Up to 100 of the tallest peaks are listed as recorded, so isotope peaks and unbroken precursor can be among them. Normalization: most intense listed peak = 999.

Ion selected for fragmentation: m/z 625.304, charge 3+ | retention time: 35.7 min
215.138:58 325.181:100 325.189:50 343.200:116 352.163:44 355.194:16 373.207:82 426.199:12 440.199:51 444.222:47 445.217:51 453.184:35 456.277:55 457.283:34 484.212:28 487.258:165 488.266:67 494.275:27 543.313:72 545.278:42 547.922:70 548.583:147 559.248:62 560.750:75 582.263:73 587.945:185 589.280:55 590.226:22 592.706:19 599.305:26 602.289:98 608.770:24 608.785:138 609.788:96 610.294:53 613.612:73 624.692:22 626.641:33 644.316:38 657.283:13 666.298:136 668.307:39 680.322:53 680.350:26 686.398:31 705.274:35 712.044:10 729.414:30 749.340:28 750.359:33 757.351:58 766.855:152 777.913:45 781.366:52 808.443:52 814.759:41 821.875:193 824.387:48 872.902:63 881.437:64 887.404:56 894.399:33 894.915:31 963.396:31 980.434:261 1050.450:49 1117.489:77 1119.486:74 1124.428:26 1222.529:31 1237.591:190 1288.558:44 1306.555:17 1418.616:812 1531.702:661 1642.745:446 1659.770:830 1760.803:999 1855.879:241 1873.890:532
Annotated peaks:
- 215.138: b2
- 325.189: b3-H2O
- 343.200: b3
- 352.163: int. DVH
- 355.194: y3-H2O
- 373.207: y3
- 456.277: b4
- 457.283: b4 isotope
- 487.258: y4
- 488.266: y4 isotope
- 543.313: b5
- 559.248: y10^2+
- 602.289: y5
- 608.785: y11^2+
- 657.283: y12-H2O^2+
- 666.298: y12^2+
- 749.340: y6
- 757.351: y14-H2O^2+
- 821.875: y15-NH3^2+
- 963.396: y9-NH3
- 980.434: y9
- 1117.489: y10
- 1418.616: y13
- 1531.702: y14
- 1642.745: y15-NH3
- 1659.770: y15
- 1760.803: y16
- 1873.890: precursor
Possible sequences:
1. ITQISDVHSGSFDNPEK - near certain
Modified residues: none; Share of listed intensity explained: 67%; Backbone bonds with an ion: 12 of 16; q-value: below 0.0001; Order not shown by the fragments: S9-S11, P15-K17

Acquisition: Taxonomy: Flavobacterium johnsoniae. Sample details: medium: CYE medium. The digesting enzyme was trypsin. Source instrument: timsTOF Pro.